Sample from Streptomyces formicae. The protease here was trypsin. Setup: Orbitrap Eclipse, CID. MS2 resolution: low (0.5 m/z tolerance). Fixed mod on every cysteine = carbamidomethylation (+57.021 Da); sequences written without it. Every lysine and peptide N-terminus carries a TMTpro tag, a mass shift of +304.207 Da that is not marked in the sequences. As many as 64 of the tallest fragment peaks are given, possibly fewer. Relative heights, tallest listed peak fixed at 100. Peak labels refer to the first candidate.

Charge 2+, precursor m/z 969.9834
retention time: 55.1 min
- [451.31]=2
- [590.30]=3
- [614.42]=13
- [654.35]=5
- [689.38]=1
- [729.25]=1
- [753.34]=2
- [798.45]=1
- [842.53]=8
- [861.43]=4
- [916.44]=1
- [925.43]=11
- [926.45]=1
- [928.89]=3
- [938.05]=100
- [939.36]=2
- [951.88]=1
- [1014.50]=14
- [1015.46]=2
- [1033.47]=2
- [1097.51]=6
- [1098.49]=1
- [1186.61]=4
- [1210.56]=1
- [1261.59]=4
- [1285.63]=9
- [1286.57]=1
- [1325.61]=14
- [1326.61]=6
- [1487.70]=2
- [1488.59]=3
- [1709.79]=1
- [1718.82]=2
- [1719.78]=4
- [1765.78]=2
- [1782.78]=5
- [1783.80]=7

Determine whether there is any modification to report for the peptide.
Yes, the peptide carries oxidation on M1.

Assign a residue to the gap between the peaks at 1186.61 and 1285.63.
Delta = 99.02; match: valine (V) (residue mass 99.07).

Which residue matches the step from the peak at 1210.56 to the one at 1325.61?
It works out to 115.05, which fits aspartate (D) (residue mass 115.03).

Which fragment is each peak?
y6 = 1014.50; b10 = 1325.61; y2 = 614.42; b6 = 925.43; y9 = 1285.63; y4 = 842.53; b10+i = 1326.61; b8 = 1097.51; b3 = 654.35; y8 = 1186.61; b11 = 1488.59; y11 = 1487.70; y1 = 451.31; y6+i = 1015.46; b4 = 753.34; b9 = 1210.56; b8+i = 1098.49; y9+i = 1286.57; b6+i = 926.45

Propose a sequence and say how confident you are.
M(+15.99)SDVGDGDIDYK
Confidence: 99%

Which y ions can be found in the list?
y1, y2, y4, y6, y8, y9 and y11.

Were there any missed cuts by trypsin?
No missed cleavages.

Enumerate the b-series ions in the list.
b3, b4, b6, b8, b9, b10 and b11.

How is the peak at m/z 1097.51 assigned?
m/z 1097.51 represents b8, namely the first 8 residues (MSDVGDGD), charge 1+.